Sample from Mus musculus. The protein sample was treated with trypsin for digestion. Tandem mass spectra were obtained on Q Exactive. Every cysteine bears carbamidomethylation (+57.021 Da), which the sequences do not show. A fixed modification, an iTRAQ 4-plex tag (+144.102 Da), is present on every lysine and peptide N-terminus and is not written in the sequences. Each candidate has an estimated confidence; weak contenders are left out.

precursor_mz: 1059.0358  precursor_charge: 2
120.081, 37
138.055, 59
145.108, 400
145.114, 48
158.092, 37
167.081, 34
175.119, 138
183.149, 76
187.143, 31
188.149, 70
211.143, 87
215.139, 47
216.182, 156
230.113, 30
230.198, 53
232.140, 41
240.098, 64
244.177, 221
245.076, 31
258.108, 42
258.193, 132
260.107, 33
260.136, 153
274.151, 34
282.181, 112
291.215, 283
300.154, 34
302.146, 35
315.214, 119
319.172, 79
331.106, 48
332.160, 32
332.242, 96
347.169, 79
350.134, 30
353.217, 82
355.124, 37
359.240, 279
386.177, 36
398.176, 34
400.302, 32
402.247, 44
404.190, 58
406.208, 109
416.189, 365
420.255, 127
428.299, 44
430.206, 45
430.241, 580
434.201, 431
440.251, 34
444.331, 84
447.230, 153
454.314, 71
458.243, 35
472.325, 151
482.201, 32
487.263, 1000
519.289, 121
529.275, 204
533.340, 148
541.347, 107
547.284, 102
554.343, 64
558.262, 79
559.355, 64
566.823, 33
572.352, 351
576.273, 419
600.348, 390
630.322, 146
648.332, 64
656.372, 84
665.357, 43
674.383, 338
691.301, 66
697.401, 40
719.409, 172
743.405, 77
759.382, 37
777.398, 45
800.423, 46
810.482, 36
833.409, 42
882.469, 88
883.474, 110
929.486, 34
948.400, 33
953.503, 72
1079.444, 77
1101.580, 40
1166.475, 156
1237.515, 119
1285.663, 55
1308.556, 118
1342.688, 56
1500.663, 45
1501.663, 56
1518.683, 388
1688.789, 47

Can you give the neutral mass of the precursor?
Take the m/z, subtract 1.00728, multiply what remains by 2, and you get 2116.057 Da.

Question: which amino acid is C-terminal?
K, that is, lysine.

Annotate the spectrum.
- 120.081: imm. F
- 145.108: tag ion
- 232.140: a1
- 260.136: b1
- 291.215: y1
- 300.154: internal-GEL
- 319.172: a2
- 332.160: internal-PSF
- 347.169: b2
- 350.134: internal-YGE
- 402.247: y2-H2O
- 406.208: a3
- 416.189: b3-H2O
- 420.255: y2
- 434.201: b3
- 519.289: a4
- 529.275: b4-H2O
- 533.340: y3
- 547.284: b4
- 630.322: b5-H2O
- 648.332: b5
- 719.409: y5
- 833.409: b7
- 882.469: y6
- 953.503: y7

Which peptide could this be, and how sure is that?
1. DSSITQGPSFAYGELEK 99%

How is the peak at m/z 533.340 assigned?
m/z 533.340, ion y3, the last 3 residues (LEK), charge 1+.

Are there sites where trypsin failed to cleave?
None present.

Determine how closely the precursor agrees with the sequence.
Compared with the calculated m/z (1059.0357), the error amounts to +0.1 ppm.

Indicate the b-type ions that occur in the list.
b1, b2, b3, b4, b5 and b7.